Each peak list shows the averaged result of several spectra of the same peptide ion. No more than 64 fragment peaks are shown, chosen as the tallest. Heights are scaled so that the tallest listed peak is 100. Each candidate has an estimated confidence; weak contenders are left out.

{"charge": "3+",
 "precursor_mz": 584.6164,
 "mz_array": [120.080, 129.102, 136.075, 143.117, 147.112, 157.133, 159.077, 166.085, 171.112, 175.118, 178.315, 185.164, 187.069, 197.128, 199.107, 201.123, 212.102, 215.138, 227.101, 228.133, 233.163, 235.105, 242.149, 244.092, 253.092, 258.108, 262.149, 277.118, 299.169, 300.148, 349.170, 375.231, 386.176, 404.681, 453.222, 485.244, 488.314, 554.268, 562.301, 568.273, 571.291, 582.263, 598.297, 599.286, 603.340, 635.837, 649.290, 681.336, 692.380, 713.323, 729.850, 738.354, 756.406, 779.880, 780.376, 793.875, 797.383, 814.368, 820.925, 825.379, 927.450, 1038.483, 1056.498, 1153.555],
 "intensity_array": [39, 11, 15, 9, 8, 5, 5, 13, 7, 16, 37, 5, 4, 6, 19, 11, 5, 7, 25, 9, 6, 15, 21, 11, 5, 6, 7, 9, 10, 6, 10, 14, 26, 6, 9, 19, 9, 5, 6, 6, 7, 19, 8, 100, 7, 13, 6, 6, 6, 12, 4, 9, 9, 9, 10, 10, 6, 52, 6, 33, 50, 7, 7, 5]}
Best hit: RNDVNPEITDRFEF
Match probability: 0.99
Competing matches: none found
Modifications: none
Stretches of unproven order: R1-N2, R11-E13
Matched peaks: 120.080: imm(F) | 136.075: b2^2 | 166.085: y1 | 197.128: internal-IT-H2O | 199.107: internal-PE-CO | 212.102: internal-NP | 215.138: internal-IT | 227.101: internal-PE | 277.118: y2-H2O | 300.148: b5^2 | 386.176: b3 | 404.681: b7-NH3^2 | 485.244: b4 | 568.273: y9-H2O^2 | 571.291: a5 | 582.263: b5-NH3 | 598.297: y4 | 599.286: b5 | 713.323: y5 | 793.875: b13^2 | 797.383: a7 | 814.368: y6 | 825.379: b7 | 927.450: y7 | 1038.483: y8-H2O | 1056.498: y8 | 1153.555: y9

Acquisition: The material is from Escherichia coli. The fragmentation method was HCD.